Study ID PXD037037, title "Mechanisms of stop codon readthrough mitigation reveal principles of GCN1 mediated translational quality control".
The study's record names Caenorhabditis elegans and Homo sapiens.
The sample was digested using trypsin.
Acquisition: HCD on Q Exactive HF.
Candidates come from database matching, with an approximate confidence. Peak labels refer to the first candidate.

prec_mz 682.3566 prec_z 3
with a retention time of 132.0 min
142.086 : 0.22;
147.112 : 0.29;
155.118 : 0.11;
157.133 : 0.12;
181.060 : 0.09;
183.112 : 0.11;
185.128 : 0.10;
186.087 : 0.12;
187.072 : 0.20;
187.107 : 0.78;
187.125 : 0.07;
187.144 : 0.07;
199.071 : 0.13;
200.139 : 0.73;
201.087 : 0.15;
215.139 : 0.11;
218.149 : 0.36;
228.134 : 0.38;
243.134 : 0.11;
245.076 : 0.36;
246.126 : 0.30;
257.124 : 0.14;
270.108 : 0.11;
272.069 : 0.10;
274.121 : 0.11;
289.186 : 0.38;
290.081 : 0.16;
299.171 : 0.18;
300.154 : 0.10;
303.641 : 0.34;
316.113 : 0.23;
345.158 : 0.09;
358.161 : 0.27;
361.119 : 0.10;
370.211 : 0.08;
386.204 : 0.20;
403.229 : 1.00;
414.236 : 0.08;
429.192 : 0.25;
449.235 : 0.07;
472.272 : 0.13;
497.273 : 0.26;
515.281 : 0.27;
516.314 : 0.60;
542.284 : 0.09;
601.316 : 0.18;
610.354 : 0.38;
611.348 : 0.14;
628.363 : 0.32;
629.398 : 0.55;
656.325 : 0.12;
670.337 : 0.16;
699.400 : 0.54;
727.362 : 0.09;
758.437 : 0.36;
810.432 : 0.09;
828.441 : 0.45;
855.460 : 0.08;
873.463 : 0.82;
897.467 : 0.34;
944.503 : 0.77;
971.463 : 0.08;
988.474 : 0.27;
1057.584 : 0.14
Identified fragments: y4 = 403.23; y8 = 873.46; y9 = 944.50; a2 = 200.14; y5 = 516.31; y6 = 629.40; b6 = 699.40; b7 = 828.44; b5-H2O = 610.35; y3 = 289.19; b2 = 228.13; y7 = 758.44; internal-DE = 245.08; y2 = 218.15; b5 = 628.36; internal-C(+57.02)L-CO = 246.13; y1 = 147.11; internal-DEL = 358.16; b8 = 988.47; b4 = 515.28; b4-H2O = 497.27; internal-ADE = 316.11; y4-NH3 = 386.20; internal-AD = 187.07; internal-INA = 299.17; internal-EC(+57.02) = 290.08; internal-AE = 201.09; y10 = 1057.58; internal-NAA = 257.12; internal-K(+58.01)TIA = 472.27; internal-IA-CO = 157.13; internal-NA = 186.09; internal-C(+57.02)L = 274.12; internal-EL = 243.13; internal-TI = 215.14; internal-IA = 185.13; internal-AEC(+57.02) = 361.12; internal-EC(+57.02)-H2O = 272.07; internal-LAD = 300.15; internal-C(+57.02)LA = 345.16; b7-H2O = 810.43; y8-H2O = 855.46; b3 = 414.24; internal-TI-CO = 187.14
Candidates, best first:
  NIK(+58.01)TIAEC(+57.02)LADELINAAK (prob. 75%)
Neutral mass: 2044.048 Da